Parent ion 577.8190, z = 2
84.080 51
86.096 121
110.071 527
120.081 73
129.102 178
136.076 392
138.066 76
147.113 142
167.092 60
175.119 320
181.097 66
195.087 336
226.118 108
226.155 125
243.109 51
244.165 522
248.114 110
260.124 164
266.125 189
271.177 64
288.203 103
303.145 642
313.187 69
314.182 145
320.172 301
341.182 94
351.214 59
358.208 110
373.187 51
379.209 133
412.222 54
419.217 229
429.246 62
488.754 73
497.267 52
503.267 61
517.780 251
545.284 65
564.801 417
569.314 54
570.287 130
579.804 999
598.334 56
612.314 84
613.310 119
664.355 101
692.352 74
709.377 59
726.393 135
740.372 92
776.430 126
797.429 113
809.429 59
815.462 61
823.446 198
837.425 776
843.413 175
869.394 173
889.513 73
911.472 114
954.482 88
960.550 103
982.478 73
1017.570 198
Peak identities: 147.113 y1, 244.165 y2, 358.208 y3, 429.246 y4, 776.430 y7, 889.513 y8, 960.550 y9, 1017.570 y10, 195.087 b2, 266.125 b3, 379.209 b4, 613.310 b6, 726.393 b7, 797.429 b8, 911.472 b9, 129.102 y1-H2O, 226.155 y2-H2O, 341.182 y3-NH3, 412.222 y4-NH3, 248.114 b3-H2O, 167.092 a2, 351.214 a4, 84.080 immonium K-NH3, 86.096 immonium L/I, 110.071 immonium H, 120.081 immonium F
Candidate: HGAISFLANPK (prob. 0.99)
Modified residues: none
Formula: C53H83N15O14
Calculated mass: 1153.6244 Da
Mass error: -0.8 ppm
Intensity explained: 36%
Cleavages seen: 9 of 10
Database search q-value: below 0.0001
Source protein: UDP-3-O-acylglucosamine N-acyltransferase (lpxD, A0A2A6EGN5)
Taxon: Prevotella intermedia
Measured neutral mass: 1153.623 Da
Order not fixed by the main ion series: S5-F6

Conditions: The sample derives from Prevotella intermedia ATCC 25611 = DSM 20706. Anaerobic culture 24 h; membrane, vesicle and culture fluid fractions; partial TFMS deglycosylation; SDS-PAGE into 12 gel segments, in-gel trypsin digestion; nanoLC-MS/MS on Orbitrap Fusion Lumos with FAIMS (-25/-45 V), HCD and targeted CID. Sample conditions: strain: ATCC 25611; medium: brain-heart infusion and tryptic soy broth with hemin, vitamin K and cysteine; time: 24 h growth. Proteolysis was carried out with trypsin. For these measurements the instrument was Orbitrap Fusion Lumos.